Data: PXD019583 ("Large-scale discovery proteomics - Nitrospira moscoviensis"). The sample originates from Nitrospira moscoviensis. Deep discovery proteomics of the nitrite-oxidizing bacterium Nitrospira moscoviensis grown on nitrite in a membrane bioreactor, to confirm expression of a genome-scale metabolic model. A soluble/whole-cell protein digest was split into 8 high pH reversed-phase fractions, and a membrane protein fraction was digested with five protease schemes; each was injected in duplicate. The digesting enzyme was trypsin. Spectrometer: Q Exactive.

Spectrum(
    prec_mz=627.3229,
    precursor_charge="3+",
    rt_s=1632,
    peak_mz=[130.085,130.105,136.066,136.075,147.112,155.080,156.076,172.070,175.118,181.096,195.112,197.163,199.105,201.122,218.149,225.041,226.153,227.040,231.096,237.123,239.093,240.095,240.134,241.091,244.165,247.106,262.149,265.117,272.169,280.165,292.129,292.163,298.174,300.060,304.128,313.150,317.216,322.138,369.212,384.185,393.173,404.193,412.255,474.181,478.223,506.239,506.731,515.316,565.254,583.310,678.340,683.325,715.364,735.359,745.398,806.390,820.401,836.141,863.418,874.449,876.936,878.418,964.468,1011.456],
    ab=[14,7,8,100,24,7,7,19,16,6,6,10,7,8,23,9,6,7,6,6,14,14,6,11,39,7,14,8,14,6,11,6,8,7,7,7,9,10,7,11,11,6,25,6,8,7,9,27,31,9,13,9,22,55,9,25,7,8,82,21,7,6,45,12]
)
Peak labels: 147.112: y1 +K, 218.149: y2 +A, 317.216: y3 +V, 515.316: y5 +PT, 745.398: y7 +TE, 874.449: y8 +E, 583.310: y10^2 +YK, 715.364: b6, 878.418: b7 +Y, 683.325: b11^2, 130.085: y1-NH3, 201.122: y2-NH3, 280.165: int PTV-H2O, 298.174: int PTV, 369.212: int PTVA, 474.181: int TEQD, 136.075: imm Y
Likeliest peptide: KLTEQDYKETEPTVAK
Probability: 0.99
Monoisotopic mass: 1878.9575 Da
Precursor mass error: -5.6 ppm
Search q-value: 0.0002
Protein's organism: Nitrospira moscoviensis
Further peaks fit a co-eluting peptide: AGYTGAGLSSESR, 2+, precursor 628.30. Ions: 175.118: y1, 262.149: y2, 292.129: b3, 393.173: b4, 478.223: y4, 565.254: y5, 678.340: y6, 735.359: y7, 806.390: y8, 863.418: y9, 964.468: y10